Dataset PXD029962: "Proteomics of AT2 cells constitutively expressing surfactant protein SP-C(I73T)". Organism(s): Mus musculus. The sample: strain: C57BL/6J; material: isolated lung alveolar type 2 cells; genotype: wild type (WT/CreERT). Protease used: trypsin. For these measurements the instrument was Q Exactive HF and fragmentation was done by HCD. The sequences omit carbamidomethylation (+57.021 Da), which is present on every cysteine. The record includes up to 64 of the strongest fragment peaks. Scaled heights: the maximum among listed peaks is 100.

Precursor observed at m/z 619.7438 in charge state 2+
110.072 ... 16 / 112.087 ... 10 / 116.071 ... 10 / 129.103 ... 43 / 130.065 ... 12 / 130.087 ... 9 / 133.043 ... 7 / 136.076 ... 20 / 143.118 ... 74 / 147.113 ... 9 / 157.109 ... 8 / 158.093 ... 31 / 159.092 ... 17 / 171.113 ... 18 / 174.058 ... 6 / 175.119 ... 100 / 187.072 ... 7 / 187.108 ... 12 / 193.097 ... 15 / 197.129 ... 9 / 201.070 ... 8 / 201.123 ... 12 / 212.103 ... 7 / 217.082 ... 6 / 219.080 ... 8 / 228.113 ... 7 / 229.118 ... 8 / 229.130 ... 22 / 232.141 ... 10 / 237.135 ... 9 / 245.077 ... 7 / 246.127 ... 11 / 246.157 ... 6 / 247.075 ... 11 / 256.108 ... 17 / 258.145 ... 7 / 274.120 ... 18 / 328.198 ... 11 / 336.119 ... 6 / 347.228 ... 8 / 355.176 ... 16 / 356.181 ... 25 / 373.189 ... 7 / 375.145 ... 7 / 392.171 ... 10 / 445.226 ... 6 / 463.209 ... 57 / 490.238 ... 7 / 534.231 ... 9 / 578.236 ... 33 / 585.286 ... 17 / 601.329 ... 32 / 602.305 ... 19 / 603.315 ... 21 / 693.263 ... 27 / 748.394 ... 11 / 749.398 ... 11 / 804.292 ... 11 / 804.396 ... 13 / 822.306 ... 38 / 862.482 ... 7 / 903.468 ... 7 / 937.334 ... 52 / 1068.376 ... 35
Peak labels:
| m/z | ion |
|---|---|
| 175.119 | y1 +R |
| 232.141 | y2 +G |
| 392.171 | y3 +C |
| 463.209 | y4 +A |
| 578.236 | y5 +D |
| 693.263 | y6 +D |
| 822.306 | y7 +E |
| 937.334 | y8 +D |
| 1068.376 | y9 +M |
| 171.113 | b2 +GI |
| 157.109 | y1-H2O |
| 158.093 | y1-NH3 |
| 375.145 | y3-NH3 |
| 804.292 | y7-H2O |
| 143.118 | a2 |
| 187.072 | int. DA |
| 217.082 | int. DE-CO |
| 219.080 | int. MD-CO |
| 245.077 | int. DE |
| 247.075 | int. MD |
| 112.087 | immonium R-NH3 |
| 133.043 | immonium C(cam) |
Peptide: GIMDEDDACGR (99%)
Precursor mass error: +2.2 ppm
Matched intensity: 51%
Protein: Junction plakoglobin (Jup, Q02257)
Protein positions: 41-51
Precursor neutral mass: 1237.473 Da
Residues the ladder does not order: G1-I2